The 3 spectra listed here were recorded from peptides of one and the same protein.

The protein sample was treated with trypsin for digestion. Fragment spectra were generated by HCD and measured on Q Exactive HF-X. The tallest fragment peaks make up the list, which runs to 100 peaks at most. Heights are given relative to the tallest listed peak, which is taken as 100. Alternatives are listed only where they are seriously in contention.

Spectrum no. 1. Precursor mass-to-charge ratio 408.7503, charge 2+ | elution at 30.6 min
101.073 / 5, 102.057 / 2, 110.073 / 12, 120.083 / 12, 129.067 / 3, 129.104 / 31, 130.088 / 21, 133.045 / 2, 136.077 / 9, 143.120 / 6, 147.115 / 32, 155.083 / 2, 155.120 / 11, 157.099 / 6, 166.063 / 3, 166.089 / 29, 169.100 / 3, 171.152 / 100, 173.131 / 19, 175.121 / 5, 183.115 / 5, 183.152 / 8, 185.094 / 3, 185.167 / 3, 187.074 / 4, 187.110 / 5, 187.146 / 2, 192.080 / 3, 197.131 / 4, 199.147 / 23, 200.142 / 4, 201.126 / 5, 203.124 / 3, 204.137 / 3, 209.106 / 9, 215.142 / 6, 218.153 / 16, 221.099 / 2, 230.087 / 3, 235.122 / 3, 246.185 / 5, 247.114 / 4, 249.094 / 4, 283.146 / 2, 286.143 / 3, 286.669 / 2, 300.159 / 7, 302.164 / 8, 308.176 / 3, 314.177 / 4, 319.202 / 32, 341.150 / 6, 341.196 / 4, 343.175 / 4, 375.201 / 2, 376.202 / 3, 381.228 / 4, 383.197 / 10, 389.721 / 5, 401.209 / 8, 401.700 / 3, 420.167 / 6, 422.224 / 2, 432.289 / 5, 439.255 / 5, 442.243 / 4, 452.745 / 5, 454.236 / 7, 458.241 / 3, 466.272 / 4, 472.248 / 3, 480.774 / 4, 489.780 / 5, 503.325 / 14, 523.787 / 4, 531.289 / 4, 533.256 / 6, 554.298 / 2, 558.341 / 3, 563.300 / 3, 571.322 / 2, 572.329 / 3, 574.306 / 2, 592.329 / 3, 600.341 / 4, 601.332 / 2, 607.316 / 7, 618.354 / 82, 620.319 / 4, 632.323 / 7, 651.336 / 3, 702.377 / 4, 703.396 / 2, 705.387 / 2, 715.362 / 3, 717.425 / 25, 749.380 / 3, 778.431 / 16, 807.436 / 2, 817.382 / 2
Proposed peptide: VVDAITAK
Conf.: confident, 99%
Not ruled out: none
Interpreted peaks: 129.104 y1-18 | 130.088 y1-17 | 147.115 y1 | 171.152 a2 | 187.074 internal-DA | 187.146 internal-IT-28 | 197.131 internal-IT-18 | 199.147 b2 | 200.142 y2-18 | 201.126 y2-17 | 215.142 internal-IT | 218.153 y2 | 286.143 internal-VDA | 300.159 internal-DAI | 314.177 b3 | 319.202 y3 | 401.209 internal-DAIT | 432.289 y4 | 503.325 y5 | 600.341 y6-18 | 601.332 y6-17 | 618.354 y6 | 717.425 y7

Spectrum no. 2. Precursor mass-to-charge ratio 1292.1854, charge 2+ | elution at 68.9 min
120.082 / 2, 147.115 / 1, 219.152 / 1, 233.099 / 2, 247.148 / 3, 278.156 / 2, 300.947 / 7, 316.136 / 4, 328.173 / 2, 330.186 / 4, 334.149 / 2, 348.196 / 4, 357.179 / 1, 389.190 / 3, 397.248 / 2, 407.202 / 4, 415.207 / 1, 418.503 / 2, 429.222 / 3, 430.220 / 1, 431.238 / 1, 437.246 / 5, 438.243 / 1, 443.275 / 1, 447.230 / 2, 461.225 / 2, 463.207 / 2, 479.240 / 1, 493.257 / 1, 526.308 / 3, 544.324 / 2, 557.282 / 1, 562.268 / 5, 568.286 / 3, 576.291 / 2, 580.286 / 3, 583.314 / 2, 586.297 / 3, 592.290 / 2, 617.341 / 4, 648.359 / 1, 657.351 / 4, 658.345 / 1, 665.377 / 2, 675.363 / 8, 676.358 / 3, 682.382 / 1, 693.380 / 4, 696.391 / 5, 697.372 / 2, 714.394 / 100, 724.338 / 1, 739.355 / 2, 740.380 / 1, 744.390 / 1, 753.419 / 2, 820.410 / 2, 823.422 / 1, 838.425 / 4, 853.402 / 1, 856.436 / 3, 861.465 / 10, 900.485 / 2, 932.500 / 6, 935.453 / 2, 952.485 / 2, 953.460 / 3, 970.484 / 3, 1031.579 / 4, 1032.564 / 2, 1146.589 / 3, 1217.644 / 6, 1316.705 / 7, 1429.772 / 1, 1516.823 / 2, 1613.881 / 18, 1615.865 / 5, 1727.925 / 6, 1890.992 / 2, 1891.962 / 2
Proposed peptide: FVTMTLYNPSIVADVAFPPIEMK
Conf.: confident, 99%
Not ruled out: none
Interpreted peaks: 120.082 imm(F) | 147.115 y1 | 219.152 a2 | 233.099 internal-TM | 247.148 b2 | 278.156 y2 | 316.136 internal-TMT-18 | 330.186 b3-18 | 334.149 internal-TMT | 348.196 b3 | 357.179 internal-ADVA | 389.190 y3-18 | 397.248 internal-PSIV | 407.202 y3 | 437.246 internal-PPIE | 447.230 internal-TMTL | 461.225 b4-18 | 479.240 b4 | 562.268 b5-18 | 568.286 internal-PPIEM | 580.286 b5 | 583.314 internal-PSIVAD | 617.341 y5 | 665.377 a6 | 675.363 b6-18 | 693.380 b6 | 696.391 y6-18 | 697.372 y6-17 | 714.394 y6 | 838.425 b7-18 | 856.436 b7 | 861.465 y7 | 932.500 y8 | 953.460 b8-17 | 970.484 b8 | 1031.579 y9 | 1146.589 y10 | 1217.644 y11 | 1316.705 y12 | 1516.823 y14 | 1613.881 y15 | 1727.925 y16 | 1890.992 y17

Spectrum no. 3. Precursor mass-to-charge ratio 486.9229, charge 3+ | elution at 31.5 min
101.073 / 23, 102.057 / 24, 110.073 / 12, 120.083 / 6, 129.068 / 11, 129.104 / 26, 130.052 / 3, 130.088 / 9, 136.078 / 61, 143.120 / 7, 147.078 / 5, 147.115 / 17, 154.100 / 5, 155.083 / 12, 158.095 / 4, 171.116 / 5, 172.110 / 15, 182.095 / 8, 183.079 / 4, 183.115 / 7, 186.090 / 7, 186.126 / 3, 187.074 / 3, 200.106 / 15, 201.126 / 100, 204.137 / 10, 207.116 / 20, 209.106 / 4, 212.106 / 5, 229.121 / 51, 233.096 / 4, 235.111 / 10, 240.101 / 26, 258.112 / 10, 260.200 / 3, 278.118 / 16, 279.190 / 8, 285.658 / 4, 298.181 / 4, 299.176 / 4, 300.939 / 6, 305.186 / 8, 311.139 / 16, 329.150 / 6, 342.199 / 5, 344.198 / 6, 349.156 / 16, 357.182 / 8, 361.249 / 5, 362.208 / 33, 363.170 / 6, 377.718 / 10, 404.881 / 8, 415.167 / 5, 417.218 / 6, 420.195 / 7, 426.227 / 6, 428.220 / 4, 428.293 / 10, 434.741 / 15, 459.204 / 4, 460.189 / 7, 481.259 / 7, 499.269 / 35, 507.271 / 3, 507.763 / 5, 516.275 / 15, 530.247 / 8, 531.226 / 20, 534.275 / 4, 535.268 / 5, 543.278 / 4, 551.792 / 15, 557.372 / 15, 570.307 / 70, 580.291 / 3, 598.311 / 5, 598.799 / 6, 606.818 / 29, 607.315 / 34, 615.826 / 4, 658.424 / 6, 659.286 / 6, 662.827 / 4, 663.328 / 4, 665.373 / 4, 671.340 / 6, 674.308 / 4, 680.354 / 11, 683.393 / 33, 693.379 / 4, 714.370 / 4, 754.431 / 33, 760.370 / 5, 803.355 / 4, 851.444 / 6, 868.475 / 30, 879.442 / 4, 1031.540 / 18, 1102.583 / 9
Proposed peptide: VEQAYNAIAHGTGK
Conf.: confident, 99%
Not ruled out: none
Interpreted peaks: 101.073 imm(Q) | 102.057 imm(E) | 110.073 imm(H) | 129.104 y1-18 | 130.088 y1-17 | 136.078 imm(Y) | 147.115 y1 | 158.095 internal-NA-28 | 172.110 internal-QA-28 | 186.090 internal-NA | 186.126 y2-18 | 200.106 internal-QA | 201.126 a2 | 204.137 y2 | 207.116 internal-AY-28 | 209.106 internal-AH | 229.121 b2 | 235.111 internal-AY | 240.101 internal-EQ-18 | 258.112 internal-EQ | 278.118 internal-YN | 285.658 y6(2+) | 299.176 internal-NAI | 305.186 y3 | 311.139 internal-EQA-18 | 329.150 internal-EQA | 342.199 y7(2+) | 344.198 y4-18 | 349.156 internal-AYN | 357.182 b3 | 362.208 y4 | 363.170 internal-QAY | 377.718 y8(2+) | 420.195 internal-AYNA | 426.227 y9-17(2+) | 428.220 b4 | 434.741 y9(2+) | 481.259 y5-18 | 499.269 y5 | 507.271 y10-18(2+) | 507.763 y10-17(2+) | 516.275 y10(2+) | 543.278 y11-17(2+) | 551.792 y11(2+) | 570.307 y6 | 606.818 y12-18(2+) | 607.315 y12-17(2+) | 615.826 y12(2+) | 671.340 y13-18(2+) | 683.393 y7 | 754.431 y8 | 851.444 y9-17 | 868.475 y9 | 1031.540 y10 | 1102.583 y11

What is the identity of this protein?
2,3-bisphosphoglycerate-independent phosphoglycerate mutase (gpmI, A0A2R7ZYQ7, Carnobacterium divergens).

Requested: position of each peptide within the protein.
VEQAYNAIAHGTGK (198-211), FVTMTLYNPSIVADVAFPPIEMK (290-312), VVDAITAK (426-433).

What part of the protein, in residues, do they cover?
9% (45 of 509 residues).